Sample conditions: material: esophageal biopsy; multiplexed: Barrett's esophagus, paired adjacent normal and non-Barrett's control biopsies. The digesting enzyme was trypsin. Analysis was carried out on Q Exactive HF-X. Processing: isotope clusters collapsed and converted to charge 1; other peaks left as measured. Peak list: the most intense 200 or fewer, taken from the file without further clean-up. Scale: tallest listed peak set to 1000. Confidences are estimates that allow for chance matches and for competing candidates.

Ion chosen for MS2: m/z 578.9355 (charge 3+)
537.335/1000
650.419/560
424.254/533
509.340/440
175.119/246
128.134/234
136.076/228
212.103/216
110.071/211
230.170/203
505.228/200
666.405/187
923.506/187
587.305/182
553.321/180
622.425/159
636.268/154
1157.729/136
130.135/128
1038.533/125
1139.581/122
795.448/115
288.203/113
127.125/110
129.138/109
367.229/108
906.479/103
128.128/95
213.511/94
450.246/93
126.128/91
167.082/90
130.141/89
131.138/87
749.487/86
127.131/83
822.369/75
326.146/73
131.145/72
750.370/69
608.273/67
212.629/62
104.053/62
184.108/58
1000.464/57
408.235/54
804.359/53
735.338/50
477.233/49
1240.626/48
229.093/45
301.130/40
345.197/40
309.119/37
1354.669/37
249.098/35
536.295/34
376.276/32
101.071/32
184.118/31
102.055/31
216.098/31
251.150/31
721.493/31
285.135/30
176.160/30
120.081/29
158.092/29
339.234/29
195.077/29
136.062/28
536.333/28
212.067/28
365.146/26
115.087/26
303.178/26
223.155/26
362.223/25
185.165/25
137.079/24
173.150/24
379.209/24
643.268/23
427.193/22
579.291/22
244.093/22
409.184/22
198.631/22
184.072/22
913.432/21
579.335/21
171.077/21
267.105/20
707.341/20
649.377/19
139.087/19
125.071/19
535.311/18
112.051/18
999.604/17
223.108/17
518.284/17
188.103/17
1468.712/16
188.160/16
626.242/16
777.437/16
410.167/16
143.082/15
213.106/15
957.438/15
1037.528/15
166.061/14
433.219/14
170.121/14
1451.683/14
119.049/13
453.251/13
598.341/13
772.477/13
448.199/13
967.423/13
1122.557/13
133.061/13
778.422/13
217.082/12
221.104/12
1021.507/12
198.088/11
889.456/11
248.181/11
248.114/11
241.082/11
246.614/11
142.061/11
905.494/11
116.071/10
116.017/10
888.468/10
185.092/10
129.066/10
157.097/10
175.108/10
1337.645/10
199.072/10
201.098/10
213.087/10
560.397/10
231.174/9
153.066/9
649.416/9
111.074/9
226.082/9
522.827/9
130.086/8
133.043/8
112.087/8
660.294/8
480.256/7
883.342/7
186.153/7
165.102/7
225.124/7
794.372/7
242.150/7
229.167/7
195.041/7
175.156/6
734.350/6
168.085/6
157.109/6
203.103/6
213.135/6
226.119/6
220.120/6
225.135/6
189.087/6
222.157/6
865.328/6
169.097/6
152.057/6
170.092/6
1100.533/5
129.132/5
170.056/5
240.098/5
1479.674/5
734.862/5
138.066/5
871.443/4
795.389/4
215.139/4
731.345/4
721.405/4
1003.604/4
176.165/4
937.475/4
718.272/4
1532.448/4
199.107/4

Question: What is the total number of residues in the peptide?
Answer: It contains 11 residues.

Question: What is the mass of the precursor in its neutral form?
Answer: (m/z − 1.00728) × 3 = 1733.785 Da.

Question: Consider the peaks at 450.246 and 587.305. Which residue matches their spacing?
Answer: The observed gap, 137.059, agrees with the residue mass of histidine (H), 137.059.

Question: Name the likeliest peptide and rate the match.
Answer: [TMT6plex]-DC[Carbamidomethyl]MVSYYHFQR, 0.99

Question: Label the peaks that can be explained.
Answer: immonium Q (101.07), immonium M (104.05), immonium H (110.07), immonium H isotope (111.07), immonium R-17 (112.09), immonium F (120.08), reporter ion (126.13), reporter ion (127.13), reporter ion (127.13), reporter ion (128.13), reporter ion (128.13), reporter ion (129.13), reporter ion (129.14), reporter ion (130.14), reporter ion (130.14), reporter ion (131.14), reporter ion (131.15), immonium C(cam) (133.04), immonium Y (136.08), immonium Y isotope (137.08), y1-18 (157.11), y1-17 (158.09), y1 (175.12), tag ion (230.17), tag ion isotope (231.17), y2 (303.18), b1 (345.20), y3-17 (433.22), int. YHF (448.20), y3 (450.25), a2 (477.23), b2 (505.23), y4 (587.31), a3 (608.27), b3 (636.27), a4 (707.34), b4 (735.34), y5 (750.37), a5 (794.37), b5-18 (804.36), b5 (822.37), y6 (913.43), b6-18 (967.42), y7 (1000.46)

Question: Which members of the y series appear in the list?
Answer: y1, y2, y3, y4, y5, y6 and y7.